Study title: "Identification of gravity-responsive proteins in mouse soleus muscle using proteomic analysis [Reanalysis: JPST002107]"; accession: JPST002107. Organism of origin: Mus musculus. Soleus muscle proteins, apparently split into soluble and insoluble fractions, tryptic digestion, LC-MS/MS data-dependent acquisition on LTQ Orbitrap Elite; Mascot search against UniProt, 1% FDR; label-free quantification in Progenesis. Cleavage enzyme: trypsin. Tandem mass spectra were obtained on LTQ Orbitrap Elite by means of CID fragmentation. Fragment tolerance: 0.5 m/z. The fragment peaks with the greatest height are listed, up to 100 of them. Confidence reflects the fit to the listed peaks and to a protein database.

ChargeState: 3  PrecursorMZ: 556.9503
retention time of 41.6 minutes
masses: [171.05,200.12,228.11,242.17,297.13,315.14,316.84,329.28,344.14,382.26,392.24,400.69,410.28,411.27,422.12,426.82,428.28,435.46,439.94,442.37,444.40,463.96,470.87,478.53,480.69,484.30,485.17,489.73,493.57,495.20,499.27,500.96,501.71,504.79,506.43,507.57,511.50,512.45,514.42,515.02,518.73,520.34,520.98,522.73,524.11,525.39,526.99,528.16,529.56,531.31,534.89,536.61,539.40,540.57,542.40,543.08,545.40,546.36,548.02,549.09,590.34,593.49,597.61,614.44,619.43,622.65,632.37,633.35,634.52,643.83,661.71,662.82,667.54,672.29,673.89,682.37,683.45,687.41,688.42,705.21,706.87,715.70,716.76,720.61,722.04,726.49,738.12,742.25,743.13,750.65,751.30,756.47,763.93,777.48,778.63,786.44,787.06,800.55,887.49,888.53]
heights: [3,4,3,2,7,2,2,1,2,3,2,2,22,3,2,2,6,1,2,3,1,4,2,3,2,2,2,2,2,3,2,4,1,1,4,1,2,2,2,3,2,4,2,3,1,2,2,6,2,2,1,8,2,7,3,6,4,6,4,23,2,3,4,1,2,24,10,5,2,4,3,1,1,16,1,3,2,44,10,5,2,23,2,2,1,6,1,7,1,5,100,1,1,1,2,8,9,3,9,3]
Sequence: FRQLC[Carbamidomethyl]YQETLGPR selected as M+1
Posterior probability: 20%
Runners-up: WRGYKESTD[Carbamidomethyl]ATGLK - 5%; other - 75%
The fragments do not clearly separate these candidates.
Neutral mass: 1667.829 Da (M+1 peak)
Peaks accounted for for the leading candidate: b5-H2O at 687.41; y6 at 672.29; b5-H2O M+1 at 688.42; y5 at 543.08; b5 at 705.21; y7++ at 400.69